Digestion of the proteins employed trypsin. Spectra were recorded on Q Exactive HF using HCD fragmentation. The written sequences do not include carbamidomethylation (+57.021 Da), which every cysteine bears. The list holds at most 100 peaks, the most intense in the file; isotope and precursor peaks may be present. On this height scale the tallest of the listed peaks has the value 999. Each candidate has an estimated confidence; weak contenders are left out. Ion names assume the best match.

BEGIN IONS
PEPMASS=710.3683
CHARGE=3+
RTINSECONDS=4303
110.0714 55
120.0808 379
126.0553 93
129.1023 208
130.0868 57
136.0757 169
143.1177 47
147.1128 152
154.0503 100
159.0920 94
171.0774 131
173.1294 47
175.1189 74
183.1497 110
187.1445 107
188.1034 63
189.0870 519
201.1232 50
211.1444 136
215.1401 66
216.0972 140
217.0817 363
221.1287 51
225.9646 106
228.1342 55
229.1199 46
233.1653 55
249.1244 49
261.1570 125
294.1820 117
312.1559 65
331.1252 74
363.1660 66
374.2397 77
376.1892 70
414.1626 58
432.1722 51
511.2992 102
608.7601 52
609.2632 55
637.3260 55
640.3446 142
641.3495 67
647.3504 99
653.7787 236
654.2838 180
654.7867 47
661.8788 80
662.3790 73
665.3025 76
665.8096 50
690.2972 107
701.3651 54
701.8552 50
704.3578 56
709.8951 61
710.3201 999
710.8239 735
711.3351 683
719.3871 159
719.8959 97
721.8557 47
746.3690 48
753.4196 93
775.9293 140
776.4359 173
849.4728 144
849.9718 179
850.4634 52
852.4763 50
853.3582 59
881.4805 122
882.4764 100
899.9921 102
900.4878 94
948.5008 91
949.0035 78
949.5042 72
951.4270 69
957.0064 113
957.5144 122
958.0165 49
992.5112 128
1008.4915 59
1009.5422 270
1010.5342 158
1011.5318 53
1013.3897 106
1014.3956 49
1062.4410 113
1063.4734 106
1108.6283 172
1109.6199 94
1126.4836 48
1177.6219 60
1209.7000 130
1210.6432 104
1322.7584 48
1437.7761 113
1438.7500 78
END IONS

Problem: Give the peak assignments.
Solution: y1 at 147.1128 | y2 at 261.1570 | y3 at 374.2397 | y4 at 511.2992 | y5 at 640.3446 | y6 at 753.4196 | y7 at 881.4805 | y8 at 1009.5422 | y9 at 1108.6283 | y11 at 1322.7584 | y11++ at 661.8788 | y12 at 1437.7761 | y12++ at 719.3871 | y13++ at 775.9293 | y14++ at 849.4728 | y15++ at 899.9921 | y16++ at 957.0064 | b2 at 217.0817 | b3 at 331.1252 | b4 at 432.1722 | y1-H2O at 129.1023 | y1-NH3 at 130.0868 | y5-NH3++ at 312.1559 | y8-NH3 at 992.5112 | y16-NH3++ at 948.5008 | b4-H2O at 414.1626 | a2 at 189.0870 | p-H2O+++ at 704.3578 | internal-TV-CO at 173.1294 | internal-LT-CO at 187.1445 | internal-NT-CO at 188.1034 | internal-TV at 201.1232 | internal-LT at 215.1401 | internal-NT at 216.0972 | internal-TF-CO at 221.1287 | internal-VQ at 228.1342 | internal-LD at 229.1199 | internal-TF at 249.1244 | internal-NTF at 363.1660 | internal-FLD at 376.1892 | Imm-H at 110.0714 | Imm-F at 120.0808 | y5 13C at 641.3495 | y11++ 13C at 662.3790 | y13++ 13C at 776.4359 | y14++ 13C at 849.9718 | y7 13C at 882.4764 | y15++ 13C at 900.4878 | y16-NH3++ 13C at 949.0035 | y16-NH3++ 13C2 at 949.5042 | y16++ 13C at 957.5144 | y16++ 13C2 at 958.0165

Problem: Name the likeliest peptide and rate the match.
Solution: SENTFLDLTVQQIEHLNK 99%

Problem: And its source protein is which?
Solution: UTP--glucose-1-phosphate uridylyltransferase (F2P81_009764, A0A6A4SYH2), residues 203 to 220 (not unique: other genes encoding it, 1).